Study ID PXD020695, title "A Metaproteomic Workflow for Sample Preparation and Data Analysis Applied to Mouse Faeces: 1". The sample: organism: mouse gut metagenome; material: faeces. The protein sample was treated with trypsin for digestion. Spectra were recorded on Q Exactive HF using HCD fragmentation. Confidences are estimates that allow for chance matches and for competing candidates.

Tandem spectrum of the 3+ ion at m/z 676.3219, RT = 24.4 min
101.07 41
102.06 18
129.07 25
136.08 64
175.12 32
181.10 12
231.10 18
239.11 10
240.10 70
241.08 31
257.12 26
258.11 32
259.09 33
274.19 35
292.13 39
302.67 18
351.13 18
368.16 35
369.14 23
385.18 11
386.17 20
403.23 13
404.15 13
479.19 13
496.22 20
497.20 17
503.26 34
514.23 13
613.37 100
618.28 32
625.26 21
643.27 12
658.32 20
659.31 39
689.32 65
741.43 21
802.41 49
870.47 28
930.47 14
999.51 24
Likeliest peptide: EQQQEEQQEEQPLEVR
Estimated probability: 65%
Next best: EQQQEQQQEEQPLEVR picked at isotope +1 (confidence 25%)
The fragments do not clearly separate these candidates.
Neutral mass: 2025.944 Da
Annotation (best match): 101.07 is imm(Q), 102.06 is a1, 175.12 is y1, 240.10 is b2-H2O, 241.08 is b2-NH3, 257.12 is int QQ, 258.11 is b2, 274.19 is y2, 368.16 is b3-H2O, 369.14 is b3-NH3, 385.18 is int QQQ, 386.17 is b3, 403.23 is y3, 496.22 is b4-H2O, 497.20 is b4-NH3, 514.23 is b4, 613.37 is y5, 625.26 is b5-H2O, 643.27 is b5, 741.43 is y6, 870.47 is y7, 999.51 is y8
Likely interfering peptide: EEYQLADGEAAR (2+), giving 259.09 is b2, 503.26 is y5, 618.28 is y6, 689.32 is y7, 802.41 is y8, 930.47 is y9